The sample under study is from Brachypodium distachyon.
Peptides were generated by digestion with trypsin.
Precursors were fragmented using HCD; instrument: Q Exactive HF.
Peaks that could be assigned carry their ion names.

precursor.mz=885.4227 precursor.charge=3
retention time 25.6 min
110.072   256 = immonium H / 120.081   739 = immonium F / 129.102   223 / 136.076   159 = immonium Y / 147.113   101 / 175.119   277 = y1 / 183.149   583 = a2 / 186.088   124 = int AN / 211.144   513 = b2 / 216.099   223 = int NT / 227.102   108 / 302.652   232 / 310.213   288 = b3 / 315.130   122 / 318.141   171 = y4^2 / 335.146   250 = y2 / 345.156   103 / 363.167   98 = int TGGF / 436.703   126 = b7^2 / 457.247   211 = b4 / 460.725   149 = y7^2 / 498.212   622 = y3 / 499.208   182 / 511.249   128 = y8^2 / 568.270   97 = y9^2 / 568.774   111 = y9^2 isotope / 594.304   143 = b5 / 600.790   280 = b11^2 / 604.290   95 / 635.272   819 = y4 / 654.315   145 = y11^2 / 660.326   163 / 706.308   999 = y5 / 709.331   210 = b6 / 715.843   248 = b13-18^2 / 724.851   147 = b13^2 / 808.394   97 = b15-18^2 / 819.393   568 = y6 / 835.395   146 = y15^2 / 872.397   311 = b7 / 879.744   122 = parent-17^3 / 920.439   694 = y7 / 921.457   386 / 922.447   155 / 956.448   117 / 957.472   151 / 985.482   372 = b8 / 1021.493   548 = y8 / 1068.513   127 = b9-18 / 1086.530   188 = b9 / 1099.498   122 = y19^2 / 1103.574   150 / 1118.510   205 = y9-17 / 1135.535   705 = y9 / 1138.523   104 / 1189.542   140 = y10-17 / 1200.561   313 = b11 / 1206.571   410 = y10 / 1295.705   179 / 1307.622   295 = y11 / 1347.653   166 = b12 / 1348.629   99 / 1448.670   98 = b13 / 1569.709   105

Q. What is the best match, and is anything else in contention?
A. PIVM[Oxidation]HDYLTGGFTANTTLAHYC[Carbamidomethyl]R
Est. probability: 0.99

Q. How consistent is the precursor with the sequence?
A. m/z calculated: 885.4212. Resulting error: +1.7 ppm.

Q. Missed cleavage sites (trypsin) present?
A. Count: 0.

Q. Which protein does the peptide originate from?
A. Ribulose bisphosphate carboxylase large chain (rbcL, B3TN59), residues 263 to 285; number of other genes with the same peptide: 3.